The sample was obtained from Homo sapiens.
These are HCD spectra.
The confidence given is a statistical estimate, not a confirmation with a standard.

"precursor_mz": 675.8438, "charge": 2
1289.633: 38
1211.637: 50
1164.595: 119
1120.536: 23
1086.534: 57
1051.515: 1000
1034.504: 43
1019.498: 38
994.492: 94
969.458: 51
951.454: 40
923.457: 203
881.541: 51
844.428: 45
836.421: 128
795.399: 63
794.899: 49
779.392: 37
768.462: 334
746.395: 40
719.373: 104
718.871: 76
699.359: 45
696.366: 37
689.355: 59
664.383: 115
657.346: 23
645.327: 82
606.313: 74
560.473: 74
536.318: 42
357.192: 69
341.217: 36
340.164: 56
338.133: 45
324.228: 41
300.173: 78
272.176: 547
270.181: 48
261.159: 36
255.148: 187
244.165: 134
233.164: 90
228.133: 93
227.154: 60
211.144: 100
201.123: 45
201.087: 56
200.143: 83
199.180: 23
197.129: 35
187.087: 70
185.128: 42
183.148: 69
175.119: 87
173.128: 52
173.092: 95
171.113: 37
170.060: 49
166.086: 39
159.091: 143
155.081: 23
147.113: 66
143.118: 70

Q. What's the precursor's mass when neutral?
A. Evaluating 2 × (m/z − 1.00728) gives 1349.673 Da.

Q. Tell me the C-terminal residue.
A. Arginine (R)

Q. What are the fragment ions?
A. {"int IG-CO": 143.118, "immonium W": 159.091, "int IG": 171.113, "y1": 175.119, "int FL-CO": 233.164, "int FL": 261.159, "a2": 272.176, "b2": 300.173, "b3": 357.192, "y4": 536.318, "y5": 664.383, "y7": 836.421, "y8": 923.457, "y9": 994.492, "y10": 1051.515, "y11": 1164.595}

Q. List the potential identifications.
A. {"WIGASGDQTFLR": "very strong"}

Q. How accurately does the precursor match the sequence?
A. A theoretical m/z of 675.8437 puts the error at +0.2 ppm.

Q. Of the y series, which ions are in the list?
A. y1, y4, y5, y7, y8, y9, y10 and y11.

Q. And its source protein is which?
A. E3 ubiquitin-protein ligase MYCBP2 (MYCBP2, O75592), residues 1053 to 1064.